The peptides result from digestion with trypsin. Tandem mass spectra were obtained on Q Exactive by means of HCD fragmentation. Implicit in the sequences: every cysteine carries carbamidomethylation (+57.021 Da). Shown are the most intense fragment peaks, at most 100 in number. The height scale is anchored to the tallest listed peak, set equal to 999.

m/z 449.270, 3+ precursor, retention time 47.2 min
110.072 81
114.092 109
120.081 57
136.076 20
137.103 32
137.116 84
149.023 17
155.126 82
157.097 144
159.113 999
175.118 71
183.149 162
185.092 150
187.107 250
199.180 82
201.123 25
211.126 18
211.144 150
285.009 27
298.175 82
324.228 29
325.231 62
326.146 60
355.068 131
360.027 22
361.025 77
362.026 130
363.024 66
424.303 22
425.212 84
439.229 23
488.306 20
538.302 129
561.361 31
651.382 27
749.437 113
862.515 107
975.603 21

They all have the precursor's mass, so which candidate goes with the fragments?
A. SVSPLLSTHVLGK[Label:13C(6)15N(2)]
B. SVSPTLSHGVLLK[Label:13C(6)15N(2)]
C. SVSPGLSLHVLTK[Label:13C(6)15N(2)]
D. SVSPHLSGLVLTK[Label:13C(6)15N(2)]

A; SVSPLLSTHVLGK[Label:13C(6)15N(2)].

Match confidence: 99%
Peak assignments: {"y1 +K[Label:13C(6)15N(2)]": 155.13, "y3 +LG": 325.23, "y4 +V": 424.30, "y5 +H": 561.36, "y7 +ST": 749.44, "y8 +L": 862.52, "y9 +L": 975.60, "y9++": 488.31, "b2 +SV": 187.11, "y1-H2O": 137.12, "a2": 159.11, "int SP-CO": 157.10, "int PL-CO": 183.15, "int SP": 185.09, "int LS": 201.12, "int PL": 211.14, "int SPL": 298.18, "int PLL": 324.23, "int STH": 326.15, "int STHV": 425.21, "int LSTH": 439.23, "imm H": 110.07}